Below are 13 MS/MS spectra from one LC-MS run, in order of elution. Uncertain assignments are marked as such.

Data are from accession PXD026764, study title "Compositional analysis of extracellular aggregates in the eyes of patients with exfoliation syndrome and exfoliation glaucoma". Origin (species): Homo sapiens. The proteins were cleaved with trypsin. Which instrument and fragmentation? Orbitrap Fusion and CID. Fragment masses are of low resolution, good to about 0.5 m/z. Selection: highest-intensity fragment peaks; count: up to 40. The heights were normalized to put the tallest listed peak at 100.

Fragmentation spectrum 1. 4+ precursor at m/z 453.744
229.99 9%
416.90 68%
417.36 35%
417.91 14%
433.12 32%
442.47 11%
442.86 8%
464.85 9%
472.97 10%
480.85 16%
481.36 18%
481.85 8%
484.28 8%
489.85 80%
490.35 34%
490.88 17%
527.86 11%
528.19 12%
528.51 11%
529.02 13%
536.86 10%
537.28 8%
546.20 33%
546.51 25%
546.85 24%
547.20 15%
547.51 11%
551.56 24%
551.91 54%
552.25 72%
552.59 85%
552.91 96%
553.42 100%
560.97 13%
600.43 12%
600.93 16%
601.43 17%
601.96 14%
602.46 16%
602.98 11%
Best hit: unassigned

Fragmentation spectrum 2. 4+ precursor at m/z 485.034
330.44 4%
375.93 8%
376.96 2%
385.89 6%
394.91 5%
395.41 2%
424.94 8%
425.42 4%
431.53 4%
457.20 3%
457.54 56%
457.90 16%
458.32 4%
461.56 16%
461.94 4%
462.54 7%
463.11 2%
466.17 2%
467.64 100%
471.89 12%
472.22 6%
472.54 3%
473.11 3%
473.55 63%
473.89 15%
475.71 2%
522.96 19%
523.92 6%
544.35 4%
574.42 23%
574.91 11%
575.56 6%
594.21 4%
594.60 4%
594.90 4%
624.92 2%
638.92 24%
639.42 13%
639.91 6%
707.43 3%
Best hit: [+229.1629]-FK[+229.1629]DLGEEHFK[+229.1629] (confidence 55%)
Identified fragments: 574.91 = b6^2 | 639.42 = b7^2

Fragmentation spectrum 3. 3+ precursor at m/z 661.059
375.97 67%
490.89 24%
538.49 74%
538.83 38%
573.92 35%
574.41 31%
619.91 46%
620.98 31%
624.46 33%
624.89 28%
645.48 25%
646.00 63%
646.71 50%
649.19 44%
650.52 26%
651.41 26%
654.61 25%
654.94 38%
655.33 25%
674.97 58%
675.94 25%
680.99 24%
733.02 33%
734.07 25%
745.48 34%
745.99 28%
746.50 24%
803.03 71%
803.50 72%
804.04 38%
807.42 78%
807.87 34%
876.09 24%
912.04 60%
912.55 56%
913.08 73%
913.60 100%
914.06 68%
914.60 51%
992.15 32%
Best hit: [+229.1629]-LK[+229.1629]EFGNTLEDK[+229.1629] (confidence 45%)
Identified fragments: 375.97 = y1 | 490.89 = y2 | 573.92 = b6^2 | 619.91 = y3 | 624.46 = b7^2 | 654.94 = prec-H2O^3 | 680.99 = b8^2 | 733.02 = y4 | 745.99 = b9^2 | 803.50 = b10^2

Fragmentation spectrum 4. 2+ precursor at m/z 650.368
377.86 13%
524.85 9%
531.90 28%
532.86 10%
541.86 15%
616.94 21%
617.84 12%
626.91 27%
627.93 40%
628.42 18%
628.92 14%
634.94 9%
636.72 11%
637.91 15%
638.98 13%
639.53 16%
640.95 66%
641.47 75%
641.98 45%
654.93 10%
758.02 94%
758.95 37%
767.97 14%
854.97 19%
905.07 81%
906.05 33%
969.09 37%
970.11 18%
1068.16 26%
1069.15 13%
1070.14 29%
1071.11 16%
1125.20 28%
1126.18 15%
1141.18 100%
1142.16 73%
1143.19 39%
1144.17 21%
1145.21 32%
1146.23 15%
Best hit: [+229.1629]-TNSILFYGR (confidence 70%)
Identified fragments: 377.86 = y3-NH3 | 524.85 = y4-NH3 | 531.90 = b3 | 532.86 = b3+i | 541.86 = y4 | 626.91 = b4-H2O | 637.91 = y5-NH3 | 641.47 = prec-H2O^2 | 654.93 = y5 | 758.02 = b5 | 758.95 = b5+i | 767.97 = y6 | 905.07 = b6 | 906.05 = b6+i | 969.09 = y8 | 970.11 = y8+i | 1068.16 = b7 | 1069.15 = b7+i | 1125.20 = b8 | 1126.18 = b8+i

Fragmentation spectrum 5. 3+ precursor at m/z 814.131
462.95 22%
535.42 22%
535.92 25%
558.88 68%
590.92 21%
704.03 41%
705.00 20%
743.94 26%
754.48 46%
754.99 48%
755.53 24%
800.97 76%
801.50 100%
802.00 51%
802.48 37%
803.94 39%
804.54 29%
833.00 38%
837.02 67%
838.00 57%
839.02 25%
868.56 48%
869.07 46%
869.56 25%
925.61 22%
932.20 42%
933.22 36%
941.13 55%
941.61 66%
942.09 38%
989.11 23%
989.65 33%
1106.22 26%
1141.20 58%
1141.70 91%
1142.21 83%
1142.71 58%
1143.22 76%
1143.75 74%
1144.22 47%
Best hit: [+229.1629]-DVDNAYMIK[+229.1629]VELQSK[+229.1629] (confidence 99%)
Identified fragments: 462.95 = y2 | 558.88 = b3 | 590.92 = y3 | 704.03 = y4 | 705.00 = y4+i | 743.94 = b5 | 754.99 = b9^2 | 804.54 = b10^2 | 833.00 = y5 | 868.56 = b11^2 | 925.61 = b12^2 | 932.20 = y6 | 941.61 = y12^2 | 989.11 = b13^2

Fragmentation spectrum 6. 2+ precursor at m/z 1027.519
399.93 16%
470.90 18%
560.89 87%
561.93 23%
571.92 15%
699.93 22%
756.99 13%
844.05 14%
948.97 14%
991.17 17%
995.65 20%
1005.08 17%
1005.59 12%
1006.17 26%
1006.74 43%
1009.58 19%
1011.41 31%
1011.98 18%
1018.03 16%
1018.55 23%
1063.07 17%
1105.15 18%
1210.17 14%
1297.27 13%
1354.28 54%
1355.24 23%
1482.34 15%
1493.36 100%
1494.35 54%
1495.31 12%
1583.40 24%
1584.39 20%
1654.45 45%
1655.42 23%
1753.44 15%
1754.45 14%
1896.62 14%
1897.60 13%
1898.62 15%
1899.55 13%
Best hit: [+229.1629]-AVATQGSFNSWDWVTR (confidence 99%)
Identified fragments: 399.93 = b2 | 470.90 = b3 | 560.89 = y4 | 561.93 = y4+i | 571.92 = b4 | 699.93 = b5 | 756.99 = b6 | 844.05 = b7 or y6-H2O | 948.97 = y7 | 991.17 = b8 | 1018.03 = prec-H2O^2 | 1063.07 = y8 | 1105.15 = b9 | 1210.17 = y9 | 1297.27 = y10 | 1354.28 = y11 | 1355.24 = y11+i | 1482.34 = y12 | 1493.36 = b12 | 1494.35 = b12+i | 1583.40 = y13 | 1584.39 = y13+i | 1654.45 = y14 | 1655.42 = y14+i | 1753.44 = y15 | 1754.45 = y15+i

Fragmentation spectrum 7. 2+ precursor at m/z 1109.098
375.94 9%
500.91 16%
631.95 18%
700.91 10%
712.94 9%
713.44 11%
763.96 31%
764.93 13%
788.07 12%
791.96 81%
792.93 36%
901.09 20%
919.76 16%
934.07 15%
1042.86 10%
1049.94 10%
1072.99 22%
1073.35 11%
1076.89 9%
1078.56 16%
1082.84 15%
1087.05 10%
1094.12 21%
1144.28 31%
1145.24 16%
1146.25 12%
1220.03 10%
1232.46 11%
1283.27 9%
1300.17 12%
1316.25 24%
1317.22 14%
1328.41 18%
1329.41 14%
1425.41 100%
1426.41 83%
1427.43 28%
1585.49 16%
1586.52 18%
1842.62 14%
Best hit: [+229.1629]-ALSMC[+57.0215]PPSPLGC[+57.0215]ELVK[+229.1629] (confidence 90%)
Identified fragments: 375.94 = y1 | 500.91 = b3 | 631.95 = b4 | 712.94 = y11^2 | 763.96 = a5 | 791.96 = b5 | 792.93 = b5+i | 934.07 = y6 | 1144.28 = y8 | 1145.24 = y8+i | 1283.27 = b10 | 1328.41 = y10 | 1329.41 = y10+i | 1425.41 = y11 | 1426.41 = y11+i | 1585.49 = y12 | 1586.52 = y12+i

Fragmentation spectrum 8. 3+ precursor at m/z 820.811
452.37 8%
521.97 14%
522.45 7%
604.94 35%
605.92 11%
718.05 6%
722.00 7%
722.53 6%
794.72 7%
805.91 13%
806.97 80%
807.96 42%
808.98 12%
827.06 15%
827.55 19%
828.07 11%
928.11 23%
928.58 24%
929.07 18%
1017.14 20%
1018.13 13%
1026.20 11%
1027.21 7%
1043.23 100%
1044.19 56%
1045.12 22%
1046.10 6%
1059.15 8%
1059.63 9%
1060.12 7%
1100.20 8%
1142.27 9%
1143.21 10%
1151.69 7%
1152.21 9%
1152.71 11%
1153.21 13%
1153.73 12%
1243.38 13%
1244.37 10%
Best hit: [+229.1629]-LFDSDPITVTVPVEVSRK[+229.1629] (confidence 90%)
Identified fragments: 452.37 = b6^2 | 521.97 = y7^2 | 604.94 = b3 | 605.92 = b3+i | 718.05 = y4 | 722.00 = y11^2 | 806.97 = b5 or b13^2 | 827.55 = y13^2 | 928.58 = y15^2 | 1017.14 = b7 | 1018.13 = b7+i | 1026.20 = y7-NH3 | 1027.21 = y7-NH3+i | 1043.23 = y7 | 1044.19 = y7+i | 1059.63 = y17^2 | 1100.20 = b8-H2O | 1142.27 = y8 | 1243.38 = y9 | 1244.37 = y9+i

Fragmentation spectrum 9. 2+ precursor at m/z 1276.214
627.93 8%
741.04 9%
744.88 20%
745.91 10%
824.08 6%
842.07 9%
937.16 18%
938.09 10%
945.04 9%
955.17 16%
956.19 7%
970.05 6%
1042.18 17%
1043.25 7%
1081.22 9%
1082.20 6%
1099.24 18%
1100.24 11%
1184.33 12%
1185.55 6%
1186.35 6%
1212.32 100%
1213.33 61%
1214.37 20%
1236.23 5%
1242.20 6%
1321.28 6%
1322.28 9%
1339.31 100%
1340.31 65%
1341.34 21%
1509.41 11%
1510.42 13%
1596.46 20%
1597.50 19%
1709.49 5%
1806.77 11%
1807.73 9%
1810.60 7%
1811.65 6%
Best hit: [+229.1629]-VLGELTISGLPPTVTVPEGDTAR (confidence 90%)
Identified fragments: 627.93 = b4 | 741.04 = b5 | 744.88 = y7 | 745.91 = y7+i | 824.08 = b6-H2O | 842.07 = b6 | 937.16 = b7-H2O | 938.09 = b7-H2O+i | 945.04 = y9 | 955.17 = b7 | 956.19 = b7+i | 1042.18 = b8 | 1043.25 = b8+i | 1081.22 = b9-H2O | 1099.24 = b9 | 1100.24 = b9+i | 1184.33 = a10 | 1212.32 = b10 | 1213.33 = b10+i | 1242.20 = y12 | 1321.28 = y13-H2O | 1322.28 = y13-NH3 | 1339.31 = y13 | 1340.31 = y13+i | 1509.41 = y15 | 1596.46 = y16 | 1597.50 = y16+i | 1709.49 = y17 | 1806.77 = b16 | 1807.73 = b16+i | 1810.60 = y18 | 1811.65 = y18+i

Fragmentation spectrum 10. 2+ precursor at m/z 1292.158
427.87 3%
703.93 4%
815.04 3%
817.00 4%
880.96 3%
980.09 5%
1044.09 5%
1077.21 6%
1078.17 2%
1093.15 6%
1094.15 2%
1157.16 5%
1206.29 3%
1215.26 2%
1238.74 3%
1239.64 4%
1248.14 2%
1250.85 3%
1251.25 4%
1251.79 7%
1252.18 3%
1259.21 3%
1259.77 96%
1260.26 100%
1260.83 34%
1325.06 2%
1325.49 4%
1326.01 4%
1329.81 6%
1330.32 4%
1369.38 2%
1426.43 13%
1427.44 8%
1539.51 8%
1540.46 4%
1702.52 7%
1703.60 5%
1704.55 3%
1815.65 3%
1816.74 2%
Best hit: [+229.1629]-M[+15.9949]DFELYLGYEYVTALQNLR (confidence 90%)
Identified fragments: 815.04 = y7 | 880.96 = b5 | 1044.09 = b6 | 1077.21 = y9 | 1078.17 = y9+i | 1157.16 = b7 | 1206.29 = y10 | 1369.38 = y11 | 1426.43 = y12 | 1427.44 = y12+i | 1539.51 = y13 | 1540.46 = y13+i | 1702.52 = y14 | 1703.60 = y14+i | 1815.65 = y15 | 1816.74 = y15+i

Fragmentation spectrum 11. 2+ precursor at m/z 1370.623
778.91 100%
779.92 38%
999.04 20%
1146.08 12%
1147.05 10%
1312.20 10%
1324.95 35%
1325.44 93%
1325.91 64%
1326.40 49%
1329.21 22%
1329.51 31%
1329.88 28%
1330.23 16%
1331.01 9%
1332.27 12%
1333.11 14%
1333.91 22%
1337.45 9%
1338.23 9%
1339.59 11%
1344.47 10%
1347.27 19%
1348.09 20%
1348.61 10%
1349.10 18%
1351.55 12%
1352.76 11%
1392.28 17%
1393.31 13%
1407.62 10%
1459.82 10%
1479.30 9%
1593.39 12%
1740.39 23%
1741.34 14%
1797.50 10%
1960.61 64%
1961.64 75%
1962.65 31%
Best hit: unassigned

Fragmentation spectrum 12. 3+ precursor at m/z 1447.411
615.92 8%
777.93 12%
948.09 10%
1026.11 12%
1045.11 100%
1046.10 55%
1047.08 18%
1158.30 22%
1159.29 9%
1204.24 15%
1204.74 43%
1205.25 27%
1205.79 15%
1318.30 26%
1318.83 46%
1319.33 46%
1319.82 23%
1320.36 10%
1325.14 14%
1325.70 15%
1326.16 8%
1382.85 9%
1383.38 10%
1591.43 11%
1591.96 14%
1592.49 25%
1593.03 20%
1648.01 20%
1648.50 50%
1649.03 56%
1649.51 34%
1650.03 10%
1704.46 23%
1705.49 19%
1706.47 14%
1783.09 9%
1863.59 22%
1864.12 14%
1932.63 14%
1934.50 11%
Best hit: [+229.1629]-ILC[+57.0215]PGGEGFRPNPITVILEDIDEC[+57.0215]QELPGLC[+57.0215]QGGK[+229.1629] (confidence 90%)
Identified fragments: 615.92 = b3 | 777.93 = y5 | 948.09 = y7 | 1026.11 = b17^2 | 1045.11 = y8 | 1046.10 = y8+i | 1158.30 = y9 | 1159.29 = y9+i | 1204.74 = b20^2 | 1318.83 = b22^2 | 1383.38 = b23^2 | 1591.96 = b26^2 | 1648.50 = b27^2 | 1704.46 = y13 | 1705.49 = y13+i | 1932.63 = y15

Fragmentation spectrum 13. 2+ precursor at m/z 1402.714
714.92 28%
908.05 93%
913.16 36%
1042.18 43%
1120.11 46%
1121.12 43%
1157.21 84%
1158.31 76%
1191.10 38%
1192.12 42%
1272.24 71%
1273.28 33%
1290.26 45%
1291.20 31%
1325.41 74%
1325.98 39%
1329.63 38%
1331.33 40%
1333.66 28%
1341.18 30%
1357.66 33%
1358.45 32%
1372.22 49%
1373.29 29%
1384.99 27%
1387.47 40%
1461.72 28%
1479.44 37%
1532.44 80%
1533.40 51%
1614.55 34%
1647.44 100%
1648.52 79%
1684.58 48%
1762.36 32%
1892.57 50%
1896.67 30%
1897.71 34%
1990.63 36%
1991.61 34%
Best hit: [+229.1629]-FPAAVVVEDDLEVAPDFFEYFR (confidence 85%)
Identified fragments: 908.05 = y6 | 913.16 = b7 | 1042.18 = b8 | 1120.11 = y8 | 1157.21 = b9 | 1158.31 = b9+i | 1191.10 = y9 | 1272.24 = b10 | 1273.28 = b10+i | 1290.26 = y10 | 1291.20 = y10+i | 1532.44 = y12 | 1533.40 = y12+i | 1647.44 = y13 | 1648.52 = y13+i | 1684.58 = b14 | 1762.36 = y14 | 1896.67 = b16 | 1897.71 = b16+i | 1990.63 = y16 | 1991.61 = y16+i